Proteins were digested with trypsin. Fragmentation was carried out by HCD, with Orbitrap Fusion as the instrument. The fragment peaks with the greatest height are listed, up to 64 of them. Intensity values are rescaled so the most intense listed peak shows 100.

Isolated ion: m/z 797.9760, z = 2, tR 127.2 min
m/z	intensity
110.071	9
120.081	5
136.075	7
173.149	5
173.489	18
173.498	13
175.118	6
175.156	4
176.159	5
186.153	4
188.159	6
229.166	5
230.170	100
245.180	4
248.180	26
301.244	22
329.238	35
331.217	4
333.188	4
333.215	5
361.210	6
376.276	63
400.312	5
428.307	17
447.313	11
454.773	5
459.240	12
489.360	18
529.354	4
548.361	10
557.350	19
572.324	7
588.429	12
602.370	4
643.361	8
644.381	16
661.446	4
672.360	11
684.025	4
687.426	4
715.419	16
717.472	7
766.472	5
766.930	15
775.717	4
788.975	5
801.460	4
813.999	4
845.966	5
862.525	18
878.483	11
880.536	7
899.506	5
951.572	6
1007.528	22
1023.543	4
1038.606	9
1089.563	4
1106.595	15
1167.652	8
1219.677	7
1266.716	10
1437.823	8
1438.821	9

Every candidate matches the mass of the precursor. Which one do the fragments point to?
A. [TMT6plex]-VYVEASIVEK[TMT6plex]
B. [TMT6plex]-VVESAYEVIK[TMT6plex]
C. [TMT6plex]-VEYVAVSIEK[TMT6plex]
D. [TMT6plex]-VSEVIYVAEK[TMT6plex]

B
Matched b and y ions: 6 for A, 18 for B, 4 for C and 6 for D.

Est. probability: 0.99
Explained peaks: {"136.075": "immonium Y", "230.170": "cleaved tag", "301.244": "a1", "329.238": "b1", "376.276": "y1", "400.312": "a2", "428.307": "b2", "489.360": "y2", "529.354": "a3", "557.350": "b3", "588.429": "y3", "644.381": "b4", "687.426": "a5", "715.419": "b5", "717.472": "y4", "788.975": "p-H2O++", "862.525": "y5-H2O", "878.483": "b6", "880.536": "y5", "951.572": "y6", "1007.528": "b7", "1038.606": "y7", "1106.595": "b8", "1167.652": "y8", "1219.677": "b9", "1266.716": "y9"}